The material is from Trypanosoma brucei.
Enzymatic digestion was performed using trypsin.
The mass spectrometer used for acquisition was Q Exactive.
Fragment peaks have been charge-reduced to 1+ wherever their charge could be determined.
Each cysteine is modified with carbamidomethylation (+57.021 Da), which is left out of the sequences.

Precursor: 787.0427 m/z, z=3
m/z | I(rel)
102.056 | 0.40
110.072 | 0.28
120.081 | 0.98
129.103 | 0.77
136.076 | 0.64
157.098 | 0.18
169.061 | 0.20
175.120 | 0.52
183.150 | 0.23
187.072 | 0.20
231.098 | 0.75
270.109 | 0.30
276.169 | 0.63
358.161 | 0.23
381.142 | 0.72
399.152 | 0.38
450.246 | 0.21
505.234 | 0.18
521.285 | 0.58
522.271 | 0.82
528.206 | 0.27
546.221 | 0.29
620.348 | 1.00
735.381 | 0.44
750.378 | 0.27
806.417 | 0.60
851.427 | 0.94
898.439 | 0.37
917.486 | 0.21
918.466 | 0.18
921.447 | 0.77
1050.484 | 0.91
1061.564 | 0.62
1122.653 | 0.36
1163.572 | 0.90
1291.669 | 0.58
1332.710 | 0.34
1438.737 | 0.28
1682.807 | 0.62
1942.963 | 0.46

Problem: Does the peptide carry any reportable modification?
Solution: No.

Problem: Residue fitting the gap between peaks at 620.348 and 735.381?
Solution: Subtraction gives 115.033, which matches the residue mass of aspartate (D) (115.027).

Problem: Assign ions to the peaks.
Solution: 175.120 -> y1, 450.246 -> y3, 521.285 -> y4, 620.348 -> y5, 735.381 -> y6, 806.417 -> y7, 921.447 -> y8, 1050.484 -> y9, 1163.572 -> y10, 1291.669 -> y11, 1438.737 -> y12, 1682.807 -> y14, 1942.963 -> y16, 187.072 -> b2, 169.061 -> b2-H2O, 270.109 -> b3-H2O, 399.152 -> b4-H2O, 546.221 -> b5-H2O, 102.056 -> a1, 231.098 -> internal TE, 358.161 -> internal LDE, 505.234 -> internal EFLD, 120.081 -> F immonium

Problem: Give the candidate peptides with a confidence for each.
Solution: EGTEFLDEFKLEDADVAFQR - 0.99